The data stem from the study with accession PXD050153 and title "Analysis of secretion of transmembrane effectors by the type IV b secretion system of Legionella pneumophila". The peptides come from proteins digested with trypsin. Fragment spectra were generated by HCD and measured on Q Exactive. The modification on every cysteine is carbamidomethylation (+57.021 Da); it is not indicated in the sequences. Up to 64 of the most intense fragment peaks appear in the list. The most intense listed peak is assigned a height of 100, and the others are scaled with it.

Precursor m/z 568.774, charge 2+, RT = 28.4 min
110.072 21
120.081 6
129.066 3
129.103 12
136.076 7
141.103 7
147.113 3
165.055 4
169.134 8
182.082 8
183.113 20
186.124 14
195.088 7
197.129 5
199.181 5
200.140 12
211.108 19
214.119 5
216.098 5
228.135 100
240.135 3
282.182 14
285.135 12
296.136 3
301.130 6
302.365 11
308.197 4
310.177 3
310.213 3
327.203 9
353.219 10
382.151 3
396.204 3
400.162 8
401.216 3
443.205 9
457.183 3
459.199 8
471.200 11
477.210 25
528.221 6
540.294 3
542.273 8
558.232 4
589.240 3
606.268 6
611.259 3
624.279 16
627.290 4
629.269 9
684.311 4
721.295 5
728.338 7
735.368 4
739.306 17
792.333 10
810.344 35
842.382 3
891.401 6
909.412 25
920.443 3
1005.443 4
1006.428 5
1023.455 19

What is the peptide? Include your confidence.
INVADFHGTY
Assignment confidence: confident, 99%
Not ruled out: none

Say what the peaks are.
{"228.135": "b2", "810.344": "y7", "477.210": "y4", "909.412": "y8", "110.072": "Imm-H", "211.108": "b2-NH3", "1023.455": "y9", "739.306": "y6", "624.279": "y5", "186.124": "internal NV-CO", "285.135": "internal FH", "200.140": "a2", "471.200": "internal ADFH", "792.333": "y7-H2O", "443.205": "internal FHGT", "327.203": "b3", "459.199": "y4-H2O", "182.082": "y1", "400.162": "internal DFH", "195.088": "internal HG", "136.076": "Imm-Y", "120.081": "Imm-F", "891.401": "y8-H2O", "606.268": "y5-H2O", "214.119": "internal NV", "721.295": "y6-H2O", "1006.428": "y9-NH3", "1005.443": "y9-H2O", "296.136": "internal HGT", "457.183": "internal DFHG", "310.177": "b3-NH3"}

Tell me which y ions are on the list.
y1, y4, y5, y6, y7, y8 and y9.

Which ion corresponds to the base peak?
You are looking at b2 at m/z 228.135, which corresponds to the first 2 residues (IN), charge 1+.

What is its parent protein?
SCO family protein (C3928_02740, A0A2S6F5Q9), residues 36 to 45 (shared; other genes: 3).

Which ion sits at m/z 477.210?
The signal at m/z 477.210 is annotated y4: the last 4 residues (HGTY), charge 1+.